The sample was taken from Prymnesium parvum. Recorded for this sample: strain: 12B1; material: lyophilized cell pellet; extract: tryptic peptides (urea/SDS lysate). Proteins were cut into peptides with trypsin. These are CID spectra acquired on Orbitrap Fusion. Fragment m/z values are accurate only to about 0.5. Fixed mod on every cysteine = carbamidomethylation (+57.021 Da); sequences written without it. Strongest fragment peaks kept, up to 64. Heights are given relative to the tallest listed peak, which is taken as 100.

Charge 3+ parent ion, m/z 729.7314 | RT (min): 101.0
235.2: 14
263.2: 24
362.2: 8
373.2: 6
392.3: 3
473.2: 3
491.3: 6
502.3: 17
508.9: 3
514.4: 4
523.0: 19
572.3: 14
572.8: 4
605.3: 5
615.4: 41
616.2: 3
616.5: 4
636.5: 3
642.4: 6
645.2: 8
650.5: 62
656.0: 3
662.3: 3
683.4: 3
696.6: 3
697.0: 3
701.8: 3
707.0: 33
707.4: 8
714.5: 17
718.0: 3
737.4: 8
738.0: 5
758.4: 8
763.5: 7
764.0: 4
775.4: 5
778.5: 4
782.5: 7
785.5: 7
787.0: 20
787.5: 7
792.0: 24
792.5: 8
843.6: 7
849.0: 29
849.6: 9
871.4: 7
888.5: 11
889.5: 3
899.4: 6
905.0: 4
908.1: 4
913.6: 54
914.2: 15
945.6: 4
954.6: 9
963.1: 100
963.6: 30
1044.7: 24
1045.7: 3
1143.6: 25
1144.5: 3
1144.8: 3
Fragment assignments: a2 235.2; b2 263.2; b3 362.2; y3 373.2; b4-H2O 473.2; b4 491.3; y4 502.3; b9 2+ 523.0; y10 2+ 572.3; b5 605.3; y5 615.4; b11 2+ 645.2; y11 2+ 650.5; b6 662.3; b12 2+ 701.8; y12 2+ 707.0; y6 714.5; b13 2+ 737.4; b7-NH3 758.4; y13 2+ 763.5; b7 775.4; y7 785.5; b14 2+ 787.0; y14 2+ 792.0; b15 2+ 843.6; y15 2+ 849.0; b8 888.5; b8 isotope 889.5; y8 899.4; b16 2+ 908.1; y16 2+ 913.6; y17 2+ 963.1; y18 2+ or b9 1044.7; y10 1143.6; y10 isotope 1144.5
Putative peptide: VYVENGLLRPFNAVIETPR (firm)
Share of listed intensity explained: 79%
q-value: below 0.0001
Order not shown by the fragments: V1-Y2, P10-F11, T17-R19